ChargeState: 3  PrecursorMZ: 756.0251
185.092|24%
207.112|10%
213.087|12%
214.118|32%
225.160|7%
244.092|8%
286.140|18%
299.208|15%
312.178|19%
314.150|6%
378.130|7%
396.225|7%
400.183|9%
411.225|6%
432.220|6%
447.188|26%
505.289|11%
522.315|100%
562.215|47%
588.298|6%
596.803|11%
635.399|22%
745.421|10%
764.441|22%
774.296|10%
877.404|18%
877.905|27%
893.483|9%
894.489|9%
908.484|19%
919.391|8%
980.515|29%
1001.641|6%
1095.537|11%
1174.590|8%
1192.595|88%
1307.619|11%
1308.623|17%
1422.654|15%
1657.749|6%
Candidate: GVGIDAPSFDDPDSEELPIHR [0.99]
Mods: none; Error: -0.7 ppm; Explained intensity: 78%; Bonds covered: 12 of 20; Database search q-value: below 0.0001
Ion assignments:
185.092,internal PS
213.087,internal DP
214.118,b3
286.140,internal GID
312.178,y2
378.130,internal FDD
447.188,internal PSFD
505.289,y4-NH3
522.315,y4
562.215,internal PSFDD
596.803,y10(2+)
635.399,y5
764.441,y6
877.404,y15(2+)
877.905,y15(2+) M+1
893.483,y7
894.489,y7 M+1
980.515,y8
1095.537,y9
1174.590,y10-H2O
1192.595,y10
1307.619,y11
1422.654,y12

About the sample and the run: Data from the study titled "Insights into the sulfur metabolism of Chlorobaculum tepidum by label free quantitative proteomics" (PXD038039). The biological material was derived from Chlorobaculum tepidum TLS. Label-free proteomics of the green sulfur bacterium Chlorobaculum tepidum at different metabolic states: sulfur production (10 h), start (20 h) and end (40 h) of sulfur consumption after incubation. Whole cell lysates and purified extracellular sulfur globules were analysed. Experimental condition: material: whole cell lysate; time: 20 hours post incubation. Proteins were digested with trypsin. Fragmentation used: HCD.